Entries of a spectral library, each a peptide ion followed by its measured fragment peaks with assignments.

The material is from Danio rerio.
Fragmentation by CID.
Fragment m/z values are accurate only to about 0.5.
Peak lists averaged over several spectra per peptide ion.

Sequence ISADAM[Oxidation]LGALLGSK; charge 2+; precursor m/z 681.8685
645.4;1000 y7
673.2;917 parent-H2O(2+)
672.6;750
758.4;622 y8
581.6;543 y12(2+)
587.0;540
290.8;536
517.2;494 y5
582.6;491
647.2;488
291.2;458 y3
663.2;439
677.0;434
976.2;379 y10
404.4;374 y4
404.0;362
905.6;361 y9
1072.6;357 b11
1162.4;346 y12
673.8;301
657.6;296
941.6;275 b10-H2O
700.2;265 b7-H2O
605.2;253 b6
625.4;253 y13(2+)
670.2;250
643.8;248
661.2;248
587.4;241
829.2;237
665.2;236
386.8;230
1091.4;230 y11
589.0;215
654.4;213
641.2;208
588.4;201
774.4;200
650.2;197
736.0;194
Confidence: very high